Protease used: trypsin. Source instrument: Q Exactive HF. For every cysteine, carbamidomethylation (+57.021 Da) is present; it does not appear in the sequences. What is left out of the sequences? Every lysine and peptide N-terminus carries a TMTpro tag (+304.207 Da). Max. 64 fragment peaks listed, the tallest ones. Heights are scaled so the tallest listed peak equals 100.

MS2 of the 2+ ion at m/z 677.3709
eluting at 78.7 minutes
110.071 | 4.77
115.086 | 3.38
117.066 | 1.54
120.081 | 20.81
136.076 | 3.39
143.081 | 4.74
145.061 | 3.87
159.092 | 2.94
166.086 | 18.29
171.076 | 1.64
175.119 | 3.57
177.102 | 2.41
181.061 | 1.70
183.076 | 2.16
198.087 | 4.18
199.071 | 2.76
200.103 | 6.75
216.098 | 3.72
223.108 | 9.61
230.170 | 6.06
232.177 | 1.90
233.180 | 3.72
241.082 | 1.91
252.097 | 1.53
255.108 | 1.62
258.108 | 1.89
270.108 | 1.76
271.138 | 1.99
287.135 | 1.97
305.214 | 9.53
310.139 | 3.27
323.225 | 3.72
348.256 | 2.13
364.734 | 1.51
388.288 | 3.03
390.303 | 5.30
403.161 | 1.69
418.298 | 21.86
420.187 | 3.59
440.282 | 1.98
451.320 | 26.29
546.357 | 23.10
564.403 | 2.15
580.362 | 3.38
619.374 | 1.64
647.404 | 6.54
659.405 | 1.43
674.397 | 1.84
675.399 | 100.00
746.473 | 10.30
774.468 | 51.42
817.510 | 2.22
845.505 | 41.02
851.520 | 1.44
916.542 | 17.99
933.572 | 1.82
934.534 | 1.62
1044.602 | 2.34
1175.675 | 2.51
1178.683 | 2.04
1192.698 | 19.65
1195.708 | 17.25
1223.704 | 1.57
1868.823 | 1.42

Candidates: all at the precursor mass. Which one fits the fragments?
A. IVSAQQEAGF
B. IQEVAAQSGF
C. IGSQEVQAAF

Candidate B. How many b and y ions does each candidate match? 3 for A, 10 for B and 2 for C.

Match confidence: 0.99
Labelled peaks: {"115.086": "int. AA-CO", "117.066": "int. SG-CO", "120.081": "imm F", "143.081": "int. AA", "145.061": "int. SG", "166.086": "y1", "198.087": "int. QS-H2O", "200.103": "int. AQ", "216.098": "int. QS", "223.108": "y2", "258.108": "int. QE", "271.138": "int. AAQ", "287.135": "int. AQS", "305.214": "whole tag", "310.139": "y3", "390.303": "a1", "418.298": "b1", "420.187": "y4-H2O", "546.357": "b2", "647.404": "a3", "675.399": "b3", "746.473": "a4", "774.468": "b4", "817.510": "a5", "845.505": "b5", "916.542": "b6", "1044.602": "b7"}